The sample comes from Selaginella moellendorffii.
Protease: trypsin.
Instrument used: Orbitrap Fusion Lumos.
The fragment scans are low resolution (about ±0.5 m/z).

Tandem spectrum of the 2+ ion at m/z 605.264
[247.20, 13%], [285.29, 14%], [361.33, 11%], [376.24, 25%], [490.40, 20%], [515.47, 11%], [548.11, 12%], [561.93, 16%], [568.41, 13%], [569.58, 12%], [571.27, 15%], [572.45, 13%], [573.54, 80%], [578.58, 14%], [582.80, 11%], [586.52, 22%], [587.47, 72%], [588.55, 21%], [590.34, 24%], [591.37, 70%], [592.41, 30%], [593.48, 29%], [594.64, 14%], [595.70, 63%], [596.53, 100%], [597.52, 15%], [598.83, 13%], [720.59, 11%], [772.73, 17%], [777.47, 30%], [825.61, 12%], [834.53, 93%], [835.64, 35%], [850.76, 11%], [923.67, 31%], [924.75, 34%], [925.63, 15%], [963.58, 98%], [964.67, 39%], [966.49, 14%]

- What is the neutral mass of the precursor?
  By the relation M = (m/z − 1.00728) × 2, M is 1208.513 Da.

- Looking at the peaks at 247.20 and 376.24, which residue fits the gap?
  A difference of 129.04 is observed; it matches glutamate (E), residue mass 129.04.

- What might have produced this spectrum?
  M[Oxidation]VEGWTEGER [very strong, 99%]

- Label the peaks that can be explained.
  * 596.53 = precursor-H2O^2
* 963.58 = y8
* 834.53 = y7
* 591.37 = y5
* 964.67 = y8 13C
* 835.64 = y7 13C
* 777.47 = y6
* 592.41 = y5 13C
* 376.24 = b3
* 490.40 = y4
* 247.20 = b2
* 361.33 = y3

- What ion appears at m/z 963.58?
  m/z 963.58 is due to y8, that is, the last 8 residues (EGWTEGER), charge 1+.